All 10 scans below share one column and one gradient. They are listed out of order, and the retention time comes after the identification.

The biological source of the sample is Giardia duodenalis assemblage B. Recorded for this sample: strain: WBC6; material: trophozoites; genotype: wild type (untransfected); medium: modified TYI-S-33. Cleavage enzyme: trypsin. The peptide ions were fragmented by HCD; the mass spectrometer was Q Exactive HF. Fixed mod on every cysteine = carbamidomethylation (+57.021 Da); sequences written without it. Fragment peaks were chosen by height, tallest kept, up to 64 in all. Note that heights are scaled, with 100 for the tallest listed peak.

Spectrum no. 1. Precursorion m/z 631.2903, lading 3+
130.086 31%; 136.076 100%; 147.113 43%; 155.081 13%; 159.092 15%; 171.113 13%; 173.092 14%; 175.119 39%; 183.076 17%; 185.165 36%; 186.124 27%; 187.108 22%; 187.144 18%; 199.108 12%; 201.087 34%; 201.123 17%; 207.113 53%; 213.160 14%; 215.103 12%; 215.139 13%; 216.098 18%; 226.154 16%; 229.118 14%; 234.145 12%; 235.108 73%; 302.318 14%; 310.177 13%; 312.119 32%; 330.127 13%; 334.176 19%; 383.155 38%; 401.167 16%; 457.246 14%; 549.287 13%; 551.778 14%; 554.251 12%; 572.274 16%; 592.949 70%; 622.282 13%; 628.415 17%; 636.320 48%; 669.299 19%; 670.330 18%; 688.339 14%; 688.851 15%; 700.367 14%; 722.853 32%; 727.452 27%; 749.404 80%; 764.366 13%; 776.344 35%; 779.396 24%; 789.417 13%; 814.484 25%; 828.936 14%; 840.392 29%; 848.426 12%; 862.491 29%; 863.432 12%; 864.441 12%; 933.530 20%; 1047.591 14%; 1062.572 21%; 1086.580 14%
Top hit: DPKDVTEDEYKDFYK
Estimated confidence: 99%
Labelled peaks:
m/z 130.086: y(1)-NH3
m/z 136.076: Imm-Y
m/z 147.113: y(1)
m/z 310.177: y(2)
m/z 457.246: y(3)
m/z 554.251: y(8)++
m/z 572.274: y(4)
m/z 592.949: y(14)+++
m/z 669.299: y(10)++
m/z 700.367: y(5)
m/z 776.344: y(12)++
m/z 840.392: y(13)++
m/z 863.432: y(6)
m/z 864.441: y(6) iso1
Further peaks fit a co-eluting peptide: EAEAIISSDLSK, charge 2, m/z 631.83; its peaks: b(2) 201.087, y(2) 234.145, b(4) 401.167, y(5) 549.287, y(6) 636.320, y(7) 749.404, y(8) 862.491, y(9) 933.530, y(10) 1062.572
RT: 29.9 min

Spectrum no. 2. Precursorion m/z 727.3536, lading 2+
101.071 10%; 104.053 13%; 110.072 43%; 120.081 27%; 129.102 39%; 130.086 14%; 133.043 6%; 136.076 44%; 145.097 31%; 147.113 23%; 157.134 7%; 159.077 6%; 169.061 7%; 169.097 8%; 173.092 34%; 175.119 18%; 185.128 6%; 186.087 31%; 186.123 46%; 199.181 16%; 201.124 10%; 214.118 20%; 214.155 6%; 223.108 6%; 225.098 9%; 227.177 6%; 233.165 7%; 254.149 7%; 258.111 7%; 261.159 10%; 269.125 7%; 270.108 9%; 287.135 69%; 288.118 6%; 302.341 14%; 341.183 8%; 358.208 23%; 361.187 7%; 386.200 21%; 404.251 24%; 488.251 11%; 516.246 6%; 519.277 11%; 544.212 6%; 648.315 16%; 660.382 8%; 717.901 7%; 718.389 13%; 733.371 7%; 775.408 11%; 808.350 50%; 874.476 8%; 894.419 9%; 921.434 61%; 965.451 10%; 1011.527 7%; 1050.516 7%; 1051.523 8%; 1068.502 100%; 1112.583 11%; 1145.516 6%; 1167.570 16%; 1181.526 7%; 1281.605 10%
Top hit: TANVFLCEDGSIK
Estimated confidence: 99%
Labelled peaks:
m/z 120.081: Imm-F
m/z 129.102: y(1)-H2O
m/z 130.086: y(1)-NH3
m/z 133.043: Imm-C(cam)
m/z 145.097: a(2)
m/z 147.113: y(1)
m/z 173.092: b(2)
m/z 186.087: int(AN)
m/z 186.123: int(NV-CO)
m/z 201.124: int(SI)
m/z 214.118: int(NV)
m/z 233.165: int(FL-CO)
m/z 261.159: int(FL)
m/z 269.125: b(3)-H2O
m/z 270.108: b(3)-NH3
m/z 287.135: b(3)
m/z 358.208: a(4)
m/z 361.187: int(NVF)
m/z 386.200: b(4)
m/z 404.251: y(4)
m/z 516.246: b(5)-NH3
m/z 519.277: y(5)
m/z 648.315: y(6)
m/z 808.350: y(7)
m/z 921.434: y(8)
m/z 1068.502: y(9)
m/z 1167.570: y(10)
m/z 1281.605: y(11)
RT: 35.1 min

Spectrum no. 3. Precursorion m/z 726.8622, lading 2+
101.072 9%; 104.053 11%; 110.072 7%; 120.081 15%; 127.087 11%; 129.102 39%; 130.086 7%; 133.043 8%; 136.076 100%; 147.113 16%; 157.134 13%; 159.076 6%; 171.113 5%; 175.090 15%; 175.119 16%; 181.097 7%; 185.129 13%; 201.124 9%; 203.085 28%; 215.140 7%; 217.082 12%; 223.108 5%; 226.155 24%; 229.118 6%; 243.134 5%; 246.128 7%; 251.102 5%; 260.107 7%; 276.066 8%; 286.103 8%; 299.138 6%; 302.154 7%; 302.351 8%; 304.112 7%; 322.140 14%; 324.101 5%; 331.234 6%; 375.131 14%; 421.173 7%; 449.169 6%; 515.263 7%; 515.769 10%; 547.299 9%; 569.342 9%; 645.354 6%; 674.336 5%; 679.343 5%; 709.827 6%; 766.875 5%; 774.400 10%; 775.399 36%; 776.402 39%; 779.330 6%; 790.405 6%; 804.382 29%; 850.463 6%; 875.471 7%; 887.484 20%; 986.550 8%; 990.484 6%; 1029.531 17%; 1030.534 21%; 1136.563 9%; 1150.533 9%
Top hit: TDSYVIELQEQK
Estimated confidence: 99%
Labelled peaks:
m/z 101.072: Imm-Q
m/z 129.102: y(1)-H2O
m/z 130.086: y(1)-NH3
m/z 136.076: Imm-Y
m/z 147.113: y(1)
m/z 217.082: b(2)
m/z 286.103: b(3)-H2O
m/z 304.112: b(3)
m/z 449.169: b(4)-H2O
m/z 645.354: y(5)
m/z 774.400: y(6)
m/z 887.484: y(7)
m/z 986.550: y(8)
RT: 32.9 min

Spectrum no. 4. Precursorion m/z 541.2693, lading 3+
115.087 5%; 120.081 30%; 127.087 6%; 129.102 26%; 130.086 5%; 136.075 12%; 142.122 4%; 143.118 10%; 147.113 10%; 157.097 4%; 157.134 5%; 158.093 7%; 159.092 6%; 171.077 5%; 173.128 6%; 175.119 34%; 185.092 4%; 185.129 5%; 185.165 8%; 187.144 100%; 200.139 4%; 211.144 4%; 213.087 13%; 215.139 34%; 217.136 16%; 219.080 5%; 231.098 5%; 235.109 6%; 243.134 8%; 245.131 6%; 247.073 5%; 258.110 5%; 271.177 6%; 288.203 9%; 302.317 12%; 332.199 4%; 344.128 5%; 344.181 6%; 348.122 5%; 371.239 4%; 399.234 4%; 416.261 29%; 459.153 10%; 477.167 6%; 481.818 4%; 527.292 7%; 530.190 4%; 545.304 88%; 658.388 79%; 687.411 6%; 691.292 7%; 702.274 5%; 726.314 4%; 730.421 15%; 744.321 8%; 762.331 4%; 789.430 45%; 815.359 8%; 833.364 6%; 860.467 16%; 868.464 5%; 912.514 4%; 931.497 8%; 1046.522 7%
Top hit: TIETMDAAMLEQLR
Estimated confidence: 99%
Labelled peaks:
m/z 158.093: y(1)-NH3
m/z 175.119: y(1)
m/z 187.144: a(2)
m/z 213.087: int(ET-H2O)
m/z 215.139: b(2)
m/z 217.136: int(ML-CO)
m/z 219.080: int(MD-CO)
m/z 231.098: int(ET)
m/z 243.134: int(IE)
m/z 245.131: int(ML)
m/z 247.073: int(MD)
m/z 258.110: int(EQ)
m/z 271.177: y(2)-NH3
m/z 288.203: y(2)
m/z 344.181: b(3)
m/z 348.122: int(TMD)
m/z 399.234: y(3)-NH3
m/z 416.261: y(3)
m/z 477.167: int(ETMD)
m/z 527.292: y(4)-H2O
m/z 545.304: y(4)
m/z 658.388: y(5)
m/z 691.292: b(6)
m/z 744.321: b(7)-H2O
m/z 762.331: b(7)
m/z 789.430: y(6)
m/z 815.359: b(8)-H2O
m/z 833.364: b(8)
m/z 860.467: y(7)
m/z 931.497: y(8)
m/z 1046.522: y(9)
RT: 46.4 min

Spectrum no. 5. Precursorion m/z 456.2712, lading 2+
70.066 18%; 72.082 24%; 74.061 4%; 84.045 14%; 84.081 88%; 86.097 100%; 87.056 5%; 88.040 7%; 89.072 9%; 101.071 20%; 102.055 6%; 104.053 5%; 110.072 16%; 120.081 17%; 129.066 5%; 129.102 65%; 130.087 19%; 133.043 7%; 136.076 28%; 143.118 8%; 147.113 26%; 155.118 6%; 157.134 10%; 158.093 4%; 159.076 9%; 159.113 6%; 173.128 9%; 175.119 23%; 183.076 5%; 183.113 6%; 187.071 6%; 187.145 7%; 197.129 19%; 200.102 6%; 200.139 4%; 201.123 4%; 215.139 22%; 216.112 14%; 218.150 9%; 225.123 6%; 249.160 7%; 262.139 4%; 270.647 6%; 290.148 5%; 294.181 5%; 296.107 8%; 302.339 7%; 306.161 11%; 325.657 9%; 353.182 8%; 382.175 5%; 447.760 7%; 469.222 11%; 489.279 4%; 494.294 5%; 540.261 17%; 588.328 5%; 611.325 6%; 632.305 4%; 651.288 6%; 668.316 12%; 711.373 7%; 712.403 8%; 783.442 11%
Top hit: KAFAYLAK
Estimated confidence: 99%
Labelled peaks:
m/z 84.081: Imm-K-NH3
m/z 86.097: Imm-L/I
m/z 120.081: Imm-F
m/z 129.102: y(1)-H2O
m/z 130.087: y(1)-NH3
m/z 136.076: Imm-Y
m/z 147.113: y(1)
m/z 183.113: b(2)-NH3
m/z 200.139: b(2)
m/z 201.123: y(2)-NH3
m/z 218.150: y(2)
m/z 290.148: int(AFA)
m/z 382.175: int(FAY)
m/z 447.760: p-NH3++
m/z 494.294: y(4)
m/z 712.403: y(6)
m/z 783.442: y(7)
RT: 21.6 min

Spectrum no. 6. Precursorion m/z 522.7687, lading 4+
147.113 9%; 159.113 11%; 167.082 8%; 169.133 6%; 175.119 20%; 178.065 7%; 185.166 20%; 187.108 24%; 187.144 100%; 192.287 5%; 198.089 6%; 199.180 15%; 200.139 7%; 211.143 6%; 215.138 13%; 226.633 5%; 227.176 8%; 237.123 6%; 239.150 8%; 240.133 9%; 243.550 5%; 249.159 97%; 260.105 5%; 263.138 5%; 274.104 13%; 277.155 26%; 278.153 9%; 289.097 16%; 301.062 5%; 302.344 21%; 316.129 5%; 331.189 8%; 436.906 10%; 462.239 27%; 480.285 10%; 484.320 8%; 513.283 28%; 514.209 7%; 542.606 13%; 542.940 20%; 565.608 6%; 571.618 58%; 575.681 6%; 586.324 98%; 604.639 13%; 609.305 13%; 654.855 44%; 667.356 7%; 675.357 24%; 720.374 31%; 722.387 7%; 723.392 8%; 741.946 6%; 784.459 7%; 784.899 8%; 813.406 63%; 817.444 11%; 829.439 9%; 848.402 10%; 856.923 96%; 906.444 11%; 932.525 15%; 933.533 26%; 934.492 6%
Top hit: YLVSGEMHPDRDLTSIVR
Estimated confidence: 99%
Labelled peaks:
m/z 159.113: int(VS-CO)
m/z 175.119: y(1)
m/z 187.108: int(VS)
m/z 249.159: a(2)
m/z 274.104: int(SGE)
m/z 277.155: b(2)
m/z 436.906: y(11)+++
m/z 480.285: y(8)++
m/z 542.606: y(14)+++
m/z 542.940: y(14)+++ iso1
m/z 571.618: y(15)+++
m/z 586.324: y(10)++
m/z 604.639: y(16)+++
m/z 654.855: y(11)++
m/z 720.374: y(12)++
m/z 784.899: y(13)++
m/z 813.406: y(14)++
m/z 848.402: y(15)-NH3++
m/z 856.923: y(15)++
Further peaks fit a co-eluting peptide: TLCQKPILFPSMK, charge 3, m/z 521.62; its peaks: y(1) 147.113, b(2) 215.138, y(2) 278.153, y(4) 462.239, y(5) 609.305, y(6) 722.387, y(8) 932.525
RT: 37.2 min

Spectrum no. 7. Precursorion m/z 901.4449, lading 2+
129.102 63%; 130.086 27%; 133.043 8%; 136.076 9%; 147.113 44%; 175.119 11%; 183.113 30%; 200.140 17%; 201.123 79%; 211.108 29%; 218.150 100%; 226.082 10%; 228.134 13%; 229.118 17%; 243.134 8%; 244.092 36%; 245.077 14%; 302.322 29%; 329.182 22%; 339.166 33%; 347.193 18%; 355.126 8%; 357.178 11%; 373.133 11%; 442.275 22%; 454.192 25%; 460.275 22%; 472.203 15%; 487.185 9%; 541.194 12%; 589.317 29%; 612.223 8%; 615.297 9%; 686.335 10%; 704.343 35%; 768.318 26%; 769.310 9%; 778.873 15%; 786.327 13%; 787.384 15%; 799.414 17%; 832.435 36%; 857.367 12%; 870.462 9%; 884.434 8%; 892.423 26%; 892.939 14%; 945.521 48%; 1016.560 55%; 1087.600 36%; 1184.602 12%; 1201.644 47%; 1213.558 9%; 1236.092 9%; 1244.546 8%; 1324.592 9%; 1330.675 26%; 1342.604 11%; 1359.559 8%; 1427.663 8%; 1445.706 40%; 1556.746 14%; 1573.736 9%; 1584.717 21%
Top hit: EVQDENAALKDELEAK
Estimated confidence: 99%
Labelled peaks:
m/z 129.102: y(1)-H2O
m/z 130.086: y(1)-NH3
m/z 147.113: y(1)
m/z 200.140: y(2)-H2O
m/z 201.123: a(2)
m/z 211.108: b(2)-H2O
m/z 218.150: y(2)
m/z 228.134: int(VQ)
m/z 229.118: b(2)
m/z 243.134: int(EL)
m/z 244.092: int(QD)
m/z 245.077: int(DE)
m/z 329.182: a(3)
m/z 339.166: b(3)-H2O
m/z 347.193: y(3)
m/z 355.126: int(QDE-H2O)
m/z 357.178: b(3)
m/z 373.133: int(QDE)
m/z 454.192: b(4)-H2O
m/z 460.275: y(4)
m/z 472.203: b(4)
m/z 589.317: y(5)
m/z 686.335: y(6)-H2O
m/z 704.343: y(6)
m/z 768.318: b(7)-H2O
m/z 769.310: b(7)-NH3
m/z 778.873: y(14)-NH3++
m/z 786.327: b(7)
m/z 787.384: y(14)++
m/z 832.435: y(7)
m/z 857.367: b(8)
m/z 892.423: p-H2O++
m/z 892.939: p-NH3++
m/z 945.521: y(8)
m/z 1016.560: y(9)
m/z 1087.600: y(10)
m/z 1184.602: y(11)-NH3
m/z 1201.644: y(11)
m/z 1213.558: b(11)
m/z 1324.592: b(12)-H2O
m/z 1330.675: y(12)
m/z 1342.604: b(12)
m/z 1445.706: y(13)
m/z 1556.746: y(14)-NH3
m/z 1584.717: b(14)
RT: 28.1 min

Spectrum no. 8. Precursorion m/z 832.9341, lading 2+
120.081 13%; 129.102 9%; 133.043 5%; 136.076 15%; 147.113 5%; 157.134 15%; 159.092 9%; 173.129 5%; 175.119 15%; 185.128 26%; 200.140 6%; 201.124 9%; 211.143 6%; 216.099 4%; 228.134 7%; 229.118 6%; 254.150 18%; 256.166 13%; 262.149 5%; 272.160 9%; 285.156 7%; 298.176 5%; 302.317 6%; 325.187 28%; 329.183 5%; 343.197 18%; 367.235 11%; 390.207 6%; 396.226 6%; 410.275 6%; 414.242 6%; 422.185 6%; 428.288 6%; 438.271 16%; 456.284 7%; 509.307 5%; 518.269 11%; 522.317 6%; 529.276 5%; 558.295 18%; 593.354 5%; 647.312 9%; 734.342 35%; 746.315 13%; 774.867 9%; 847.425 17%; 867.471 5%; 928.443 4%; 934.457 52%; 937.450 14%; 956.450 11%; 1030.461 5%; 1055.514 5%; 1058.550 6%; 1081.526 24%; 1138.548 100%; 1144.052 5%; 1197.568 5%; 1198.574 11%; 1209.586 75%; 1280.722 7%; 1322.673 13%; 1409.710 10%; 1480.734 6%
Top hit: ALASLAGFSISEQQSR
Estimated confidence: 99%
Labelled peaks:
m/z 120.081: Imm-F
m/z 157.134: a(2)
m/z 173.129: int(SL-CO)
m/z 175.119: y(1)
m/z 185.128: b(2)
m/z 201.124: int(SL)
m/z 216.099: int(QS)
m/z 254.150: int(LAS-H2O)
m/z 256.166: b(3)
m/z 262.149: y(2)
m/z 272.160: int(LAS)
m/z 325.187: b(4)-H2O
m/z 329.183: int(SLAG)
m/z 343.197: b(4)
m/z 390.207: y(3)
m/z 428.288: a(5)
m/z 438.271: b(5)-H2O
m/z 456.284: b(5)
m/z 509.307: b(6)-H2O
m/z 518.269: y(4)
m/z 647.312: y(5)
m/z 734.342: y(6)
m/z 847.425: y(7)
m/z 934.457: y(8)
m/z 1081.526: y(9)
m/z 1138.548: y(10)
m/z 1209.586: y(11)
m/z 1322.673: y(12)
m/z 1409.710: y(13)
m/z 1480.734: y(14)
RT: 41.8 min

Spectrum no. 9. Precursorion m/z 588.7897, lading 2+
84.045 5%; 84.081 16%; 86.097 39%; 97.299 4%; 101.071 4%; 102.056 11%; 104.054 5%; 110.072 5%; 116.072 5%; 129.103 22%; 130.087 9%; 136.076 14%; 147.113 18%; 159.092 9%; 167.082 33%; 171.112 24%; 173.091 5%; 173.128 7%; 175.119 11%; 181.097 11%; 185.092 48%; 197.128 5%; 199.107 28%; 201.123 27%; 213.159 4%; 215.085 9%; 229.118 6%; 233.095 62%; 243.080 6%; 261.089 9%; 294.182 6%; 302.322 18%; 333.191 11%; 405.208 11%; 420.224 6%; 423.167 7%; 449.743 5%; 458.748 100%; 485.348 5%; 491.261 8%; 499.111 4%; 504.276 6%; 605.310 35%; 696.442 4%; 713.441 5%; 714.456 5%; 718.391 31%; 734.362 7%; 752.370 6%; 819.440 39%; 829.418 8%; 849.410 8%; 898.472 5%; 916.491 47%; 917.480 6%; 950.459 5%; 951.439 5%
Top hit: EMPTINASWK
Estimated confidence: 99%
Labelled peaks:
m/z 84.045: Imm-E-H2O
m/z 84.081: Imm-K-NH3
m/z 86.097: Imm-L/I
m/z 102.056: a(1)
m/z 104.054: Imm-M
m/z 129.103: y(1)-H2O
m/z 130.087: y(1)-NH3
m/z 147.113: y(1)
m/z 159.092: Imm-W
m/z 171.112: int(PT-CO)
m/z 181.097: int(PT-H2O)
m/z 199.107: int(PT)
m/z 233.095: a(2)
m/z 243.080: b(2)-H2O
m/z 261.089: b(2)
m/z 333.191: y(2)
m/z 420.224: y(3)
m/z 449.743: y(8)-H2O++
m/z 458.748: y(8)++
m/z 491.261: y(4)
m/z 605.310: y(5)
m/z 718.391: y(6)
m/z 819.440: y(7)
m/z 898.472: y(8)-H2O
m/z 916.491: y(8)
RT: 34.4 min

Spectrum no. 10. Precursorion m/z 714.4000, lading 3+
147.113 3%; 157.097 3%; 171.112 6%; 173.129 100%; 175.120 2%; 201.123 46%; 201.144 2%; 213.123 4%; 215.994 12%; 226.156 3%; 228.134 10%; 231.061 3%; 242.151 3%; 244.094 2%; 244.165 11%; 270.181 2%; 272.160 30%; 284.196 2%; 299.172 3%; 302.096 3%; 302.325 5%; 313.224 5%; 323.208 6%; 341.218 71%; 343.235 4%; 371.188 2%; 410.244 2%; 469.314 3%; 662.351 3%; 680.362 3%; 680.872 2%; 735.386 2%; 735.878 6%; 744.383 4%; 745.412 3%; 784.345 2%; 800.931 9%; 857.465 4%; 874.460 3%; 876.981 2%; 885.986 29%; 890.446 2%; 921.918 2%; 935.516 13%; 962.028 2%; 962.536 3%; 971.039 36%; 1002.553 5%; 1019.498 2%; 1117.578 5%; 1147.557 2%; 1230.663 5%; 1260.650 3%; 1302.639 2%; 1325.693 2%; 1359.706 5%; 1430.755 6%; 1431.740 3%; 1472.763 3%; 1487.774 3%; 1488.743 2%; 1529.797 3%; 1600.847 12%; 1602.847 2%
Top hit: TVAVGIIQEIDKEEFKPPK
Estimated confidence: 99%
Labelled peaks:
m/z 147.113: y(1)
m/z 157.097: int(VG)
m/z 171.112: y(3)++
m/z 173.129: a(2)
m/z 201.123: b(2)
m/z 226.156: y(2)-H2O
m/z 228.134: int(AVG)
m/z 242.151: int(IQ)
m/z 244.165: y(2)
m/z 270.181: int(VAV)
m/z 272.160: b(3)
m/z 284.196: int(GII)
m/z 323.208: y(3)-H2O
m/z 341.218: y(3)
m/z 371.188: int(IQE)
m/z 410.244: b(5)-H2O
m/z 469.314: y(4)
m/z 680.362: y(11)++
m/z 735.386: y(12)-H2O++
m/z 735.878: y(12)-NH3++
m/z 744.383: y(12)++
m/z 745.412: y(6)
m/z 800.931: y(13)++
m/z 857.465: y(14)++
m/z 874.460: y(7)
m/z 876.981: y(15)-H2O++
m/z 885.986: y(15)++
m/z 935.516: y(16)++
m/z 962.028: y(17)-H2O++
m/z 962.536: y(17)-NH3++
m/z 971.039: y(17)++
m/z 1002.553: y(8)
m/z 1117.578: y(9)
m/z 1230.663: y(10)
m/z 1359.706: y(11)
m/z 1487.774: y(12)
m/z 1600.847: y(13)
RT: 44.1 min